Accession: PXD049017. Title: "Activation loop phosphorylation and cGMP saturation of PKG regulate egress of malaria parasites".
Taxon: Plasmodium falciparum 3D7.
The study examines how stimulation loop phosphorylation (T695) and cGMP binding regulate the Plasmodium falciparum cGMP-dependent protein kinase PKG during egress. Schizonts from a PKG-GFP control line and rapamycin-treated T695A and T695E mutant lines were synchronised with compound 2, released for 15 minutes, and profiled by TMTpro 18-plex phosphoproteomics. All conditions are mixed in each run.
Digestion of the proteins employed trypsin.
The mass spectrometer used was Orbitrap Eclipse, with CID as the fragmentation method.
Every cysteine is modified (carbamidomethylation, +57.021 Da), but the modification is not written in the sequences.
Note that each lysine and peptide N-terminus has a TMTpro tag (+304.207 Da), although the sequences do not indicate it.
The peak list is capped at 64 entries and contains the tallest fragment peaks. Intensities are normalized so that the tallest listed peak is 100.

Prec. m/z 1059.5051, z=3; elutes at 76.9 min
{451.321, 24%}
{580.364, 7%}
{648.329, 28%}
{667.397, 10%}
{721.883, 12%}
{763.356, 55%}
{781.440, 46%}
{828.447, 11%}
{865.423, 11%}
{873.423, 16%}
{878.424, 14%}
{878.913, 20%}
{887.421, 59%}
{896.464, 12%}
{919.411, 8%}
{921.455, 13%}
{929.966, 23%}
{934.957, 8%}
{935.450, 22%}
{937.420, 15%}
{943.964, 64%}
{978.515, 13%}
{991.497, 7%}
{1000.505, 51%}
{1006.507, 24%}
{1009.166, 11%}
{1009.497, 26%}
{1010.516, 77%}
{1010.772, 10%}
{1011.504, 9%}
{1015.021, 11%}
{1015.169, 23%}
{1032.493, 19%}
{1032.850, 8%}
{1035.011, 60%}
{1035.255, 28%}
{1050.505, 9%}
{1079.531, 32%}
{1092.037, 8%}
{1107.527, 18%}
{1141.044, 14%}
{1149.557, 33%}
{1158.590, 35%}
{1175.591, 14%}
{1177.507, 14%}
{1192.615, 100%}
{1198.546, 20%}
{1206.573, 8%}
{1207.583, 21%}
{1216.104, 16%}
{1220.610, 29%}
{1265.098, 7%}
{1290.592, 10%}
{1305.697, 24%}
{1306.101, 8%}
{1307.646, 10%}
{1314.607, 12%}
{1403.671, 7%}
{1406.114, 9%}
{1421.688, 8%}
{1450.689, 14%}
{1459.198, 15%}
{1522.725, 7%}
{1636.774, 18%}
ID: NNDDSSIGLSNTNHILS[Phospho]NDNSEK, 99%
Chemical formula: C114[13C]14H209N34[15N]4O53P | Calculated mass: 3175.4916 Da | Cleavages seen: 19 of 22 | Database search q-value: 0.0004 | Source protein: Uncharacterized protein (PF3D7_1419400, Q8ILQ6) | Protein positions: 1721-1743 | Organism: Plasmodium falciparum | Residues the ladder does not order: N1-D3
Fragment annotation:
* 451.32 = y1
* 580.36 = y2
* 667.40 = y3
* 781.44 = y4
* 896.46 = y5
* 1010.52 = y6
* 1177.51 = y7
* 1290.59 = y8
* 1403.67 = y9
* 878.42 = y12++
* 1207.58 = y19++
* 1265.10 = y20++
* 648.33 = b3
* 763.36 = b4
* 937.42 = b6
* 1050.51 = b7
* 1107.53 = b8
* 1220.61 = b9
* 1307.65 = b10
* 1421.69 = b11
* 1522.73 = b12
* 1636.77 = b13
* 887.42 = b14++
* 943.96 = b15++
* 1000.51 = b16++
* 1198.55 = b19++
* 1079.53 = y7-H3PO4
* 1192.62 = y8-H3PO4
* 1305.70 = y9-H3PO4
* 721.88 = y10-H3PO4++
* 929.97 = y14-H3PO4++
* 1015.02 = y16-H3PO4++
* 1158.59 = y19-H3PO4++
* 1216.10 = y20-H3PO4++
* 919.41 = b6-H2O
* 1032.49 = b7-H2O
* 878.91 = b14-NH3++
* 934.96 = b15-H2O++
* 991.50 = b16-H2O++
* 1035.01 = b17-H3PO4++
* 1092.04 = b18-H3PO4++
* 1149.56 = b19-H3PO4++
* 1206.57 = b20-H3PO4++
* 1314.61 = b22-H3PO4++